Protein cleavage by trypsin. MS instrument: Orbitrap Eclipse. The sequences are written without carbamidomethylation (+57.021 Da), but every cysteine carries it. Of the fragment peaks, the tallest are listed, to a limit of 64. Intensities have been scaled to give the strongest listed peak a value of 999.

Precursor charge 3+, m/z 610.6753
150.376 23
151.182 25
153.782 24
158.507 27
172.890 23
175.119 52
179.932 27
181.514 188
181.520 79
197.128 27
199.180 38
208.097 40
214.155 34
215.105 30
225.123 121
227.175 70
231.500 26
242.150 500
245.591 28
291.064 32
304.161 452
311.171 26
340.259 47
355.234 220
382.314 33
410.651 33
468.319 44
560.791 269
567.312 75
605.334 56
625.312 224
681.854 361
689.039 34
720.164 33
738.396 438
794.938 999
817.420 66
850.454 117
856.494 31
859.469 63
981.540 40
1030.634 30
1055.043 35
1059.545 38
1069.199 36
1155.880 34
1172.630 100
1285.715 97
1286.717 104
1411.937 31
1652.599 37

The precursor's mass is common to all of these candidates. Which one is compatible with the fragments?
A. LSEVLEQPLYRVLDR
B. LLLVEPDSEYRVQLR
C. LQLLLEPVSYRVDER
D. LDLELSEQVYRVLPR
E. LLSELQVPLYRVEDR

Answer: C

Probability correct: 0.99
Ion assignments:
m/z 175.119: y1
m/z 304.161: y2
m/z 560.791: y9++
m/z 625.312: y10++
m/z 681.854: y11++
m/z 738.396: y12++
m/z 794.938: y13++
m/z 242.150: b2
m/z 355.234: b3
m/z 468.319: b4
m/z 850.454: y14-NH3++
m/z 225.123: b2-NH3
m/z 214.155: a2
m/z 197.128: internal-PV
m/z 199.180: internal-LL-CO
m/z 215.105: internal-VD
m/z 227.175: internal-LL
m/z 340.259: internal-LLL